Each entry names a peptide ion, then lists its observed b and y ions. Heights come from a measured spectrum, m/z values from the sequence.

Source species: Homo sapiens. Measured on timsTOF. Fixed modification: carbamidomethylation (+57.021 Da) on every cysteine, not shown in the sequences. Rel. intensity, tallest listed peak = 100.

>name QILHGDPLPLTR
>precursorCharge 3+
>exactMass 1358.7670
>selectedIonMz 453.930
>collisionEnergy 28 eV
m/z: 389.251; y: 23; assignment: y3
m/z: 486.303; y: 100; assignment: y4
m/z: 503.277; y: 40; assignment: y9 2+
m/z: 664.341; y: 41; assignment: b6
m/z: 696.440; y: 25; assignment: y6
m/z: 761.394; y: 39; assignment: b7
m/z: 868.489; y: 13; assignment: y8
$$$$

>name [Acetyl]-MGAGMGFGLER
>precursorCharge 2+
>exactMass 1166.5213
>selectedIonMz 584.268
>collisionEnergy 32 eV
m/z: 231.080; y: 66; assignment: b2
m/z: 302.117; y: 82; assignment: b3
m/z: 304.162; y: 37; assignment: y2
m/z: 359.138; y: 68; assignment: b4
m/z: 417.246; y: 89; assignment: y3
m/z: 474.267; y: 31; assignment: y4
m/z: 490.179; y: 44; assignment: b5
m/z: 547.200; y: 35; assignment: b6
m/z: 621.336; y: 35; assignment: y5
m/z: 678.357; y: 100; assignment: y6
m/z: 694.269; y: 36; assignment: b7
m/z: 809.397; y: 90; assignment: y7
m/z: 866.419; y: 79; assignment: y8
m/z: 937.456; y: 59; assignment: y9
m/z: 994.477; y: 26; assignment: y10
$$$$

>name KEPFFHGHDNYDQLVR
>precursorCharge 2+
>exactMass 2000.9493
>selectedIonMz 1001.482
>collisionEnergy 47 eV
m/z: 387.271; y: 26; assignment: y3
m/z: 515.330; y: 100; assignment: y4
m/z: 649.334; y: 14; assignment: b5
m/z: 786.393; y: 33; assignment: b6
m/z: 843.415; y: 29; assignment: b7
m/z: 907.463; y: 37; assignment: y7
m/z: 980.474; y: 31; assignment: b8
m/z: 1022.490; y: 51; assignment: y8
m/z: 1159.549; y: 60; assignment: y9
m/z: 1500.698; y: 7; assignment: y12
$$$$

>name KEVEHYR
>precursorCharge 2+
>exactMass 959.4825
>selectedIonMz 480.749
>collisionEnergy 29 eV
m/z: 258.145; y: 100; assignment: b2
m/z: 475.241; y: 55; assignment: y3
m/z: 604.284; y: 92; assignment: y4
m/z: 703.352; y: 8; assignment: y5
m/z: 832.395; y: 72; assignment: y6
$$$$

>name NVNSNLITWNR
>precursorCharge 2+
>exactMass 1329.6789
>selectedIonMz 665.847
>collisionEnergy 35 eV
m/z: 214.119; y: 19; assignment: b2
m/z: 289.162; y: 11; assignment: y2
m/z: 328.162; y: 11; assignment: b3
m/z: 415.194; y: 18; assignment: b4
m/z: 475.241; y: 27; assignment: y3
m/z: 529.237; y: 11; assignment: b5
m/z: 576.289; y: 100; assignment: y4
m/z: 642.321; y: 14; assignment: b6
m/z: 689.373; y: 64; assignment: y5
m/z: 755.405; y: 11; assignment: b7
m/z: 802.457; y: 13; assignment: y6
m/z: 856.452; y: 8; assignment: b8
m/z: 916.500; y: 31; assignment: y7
m/z: 1003.532; y: 31; assignment: y8
m/z: 1042.532; y: 16; assignment: b9
m/z: 1117.575; y: 60; assignment: y9
$$$$

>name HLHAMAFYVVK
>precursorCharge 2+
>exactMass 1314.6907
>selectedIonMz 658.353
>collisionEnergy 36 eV
m/z: 251.150; y: 73; assignment: b2
m/z: 459.246; y: 36; assignment: b4
m/z: 508.313; y: 41; assignment: y4
m/z: 590.287; y: 71; assignment: b5
m/z: 661.324; y: 29; assignment: b6
m/z: 726.419; y: 54; assignment: y6
m/z: 808.392; y: 71; assignment: b7
m/z: 928.496; y: 46; assignment: y8
m/z: 971.456; y: 100; assignment: b8
m/z: 1065.555; y: 77; assignment: y9
m/z: 1070.524; y: 40; assignment: b9
m/z: 1169.592; y: 35; assignment: b10
$$$$

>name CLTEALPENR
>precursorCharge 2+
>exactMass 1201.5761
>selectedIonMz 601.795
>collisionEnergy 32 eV
m/z: 375.170; y: 27; assignment: b3
m/z: 515.257; y: 100; assignment: y4
m/z: 575.249; y: 6; assignment: b5
m/z: 628.341; y: 24; assignment: y5
m/z: 688.333; y: 6; assignment: b6
m/z: 699.378; y: 34; assignment: y6
m/z: 828.421; y: 24; assignment: y7
m/z: 929.469; y: 64; assignment: y8
$$$$

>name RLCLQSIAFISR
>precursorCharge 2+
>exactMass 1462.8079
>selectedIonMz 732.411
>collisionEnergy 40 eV
m/z: 262.151; y: 36; assignment: y2
m/z: 375.235; y: 38; assignment: y3
m/z: 522.303; y: 30; assignment: y4
m/z: 543.307; y: 37; assignment: b4
m/z: 593.341; y: 53; assignment: y5
m/z: 671.366; y: 33; assignment: b5
m/z: 706.425; y: 100; assignment: y6
m/z: 758.398; y: 91; assignment: b6
m/z: 793.457; y: 32; assignment: y7
m/z: 871.482; y: 5; assignment: b7
m/z: 921.515; y: 38; assignment: y8
m/z: 942.519; y: 70; assignment: b8
m/z: 1034.599; y: 40; assignment: y9
m/z: 1089.587; y: 34; assignment: b9
m/z: 1194.630; y: 19; assignment: y10
m/z: 1202.671; y: 5; assignment: b10
m/z: 1307.714; y: 12; assignment: y11
$$$$

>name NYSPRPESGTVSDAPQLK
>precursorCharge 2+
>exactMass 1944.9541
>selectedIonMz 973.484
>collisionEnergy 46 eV
m/z: 365.146; y: 41; assignment: b3
m/z: 388.255; y: 100; assignment: y3
m/z: 485.308; y: 97; assignment: y4
m/z: 556.345; y: 76; assignment: y5
m/z: 618.299; y: 25; assignment: b5
m/z: 671.372; y: 36; assignment: y6
m/z: 758.404; y: 34; assignment: y7
m/z: 1089.496; y: 62; assignment: b10
m/z: 1461.661; y: 18; assignment: b14
$$$$

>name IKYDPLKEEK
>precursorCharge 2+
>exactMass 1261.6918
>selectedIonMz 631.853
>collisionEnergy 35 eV
m/z: 242.186; y: 80; assignment: b2
m/z: 276.155; y: 57; assignment: y2
m/z: 405.198; y: 62; assignment: y3
m/z: 405.250; y: 34; assignment: b3
m/z: 520.277; y: 49; assignment: b4
m/z: 533.293; y: 100; assignment: y4
m/z: 646.377; y: 84; assignment: y5
m/z: 743.430; y: 68; assignment: y6
m/z: 858.457; y: 68; assignment: y7
m/z: 1021.520; y: 45; assignment: y8
$$$$

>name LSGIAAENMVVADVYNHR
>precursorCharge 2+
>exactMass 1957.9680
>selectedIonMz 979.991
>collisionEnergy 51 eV
m/z: 201.123; y: 37; assignment: b2
m/z: 426.221; y: 36; assignment: y3
m/z: 513.303; y: 64; assignment: b6
m/z: 589.284; y: 60; assignment: y4
m/z: 642.346; y: 7; assignment: b7
m/z: 688.353; y: 51; assignment: y5
m/z: 756.389; y: 22; assignment: b8
m/z: 803.379; y: 46; assignment: y6
m/z: 874.417; y: 100; assignment: y7
m/z: 887.429; y: 17; assignment: b9
m/z: 973.485; y: 33; assignment: y8
m/z: 1072.553; y: 74; assignment: y9
m/z: 1085.566; y: 66; assignment: b11
m/z: 1203.594; y: 7; assignment: y10
m/z: 1317.637; y: 37; assignment: y11
$$$$